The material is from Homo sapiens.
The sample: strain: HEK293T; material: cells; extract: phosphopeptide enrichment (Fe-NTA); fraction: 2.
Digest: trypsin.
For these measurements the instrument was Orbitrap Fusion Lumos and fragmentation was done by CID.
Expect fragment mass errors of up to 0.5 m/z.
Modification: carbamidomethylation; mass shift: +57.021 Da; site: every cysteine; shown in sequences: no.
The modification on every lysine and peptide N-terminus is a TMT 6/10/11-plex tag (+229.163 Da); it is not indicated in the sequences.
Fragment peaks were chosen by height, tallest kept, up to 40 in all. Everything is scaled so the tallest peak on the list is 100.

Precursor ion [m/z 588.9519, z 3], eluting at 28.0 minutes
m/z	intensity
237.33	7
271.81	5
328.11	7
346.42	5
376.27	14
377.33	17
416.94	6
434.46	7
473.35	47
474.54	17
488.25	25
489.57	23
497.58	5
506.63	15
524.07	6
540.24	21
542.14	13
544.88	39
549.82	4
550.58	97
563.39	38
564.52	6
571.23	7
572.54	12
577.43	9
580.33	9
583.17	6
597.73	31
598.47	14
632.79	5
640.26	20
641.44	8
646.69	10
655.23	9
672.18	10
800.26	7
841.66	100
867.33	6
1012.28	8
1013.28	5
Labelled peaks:
- 1012.28: y5
- 506.63: y5++
- 563.39: y6++ +L
- 640.26: b3 +RS(ph)S
- 377.33: b4++ +L
- 542.14: b3-H3PO4
- 271.81: b3-H3PO4++
- 328.11: b4-H3PO4++
- 646.69: b7-H3PO4++
- 583.17: precursor-H2O+++
- 641.44: b3 isotope
- 1013.28: y5 isotope
Candidates, best first:
- RS(ph)SLVT(ph)KIY(ph) [50%]
- RSS(ph)LVT(ph)KIY(ph) [25%]
- something else [25%]
Same sequence; the site is what is uncertain.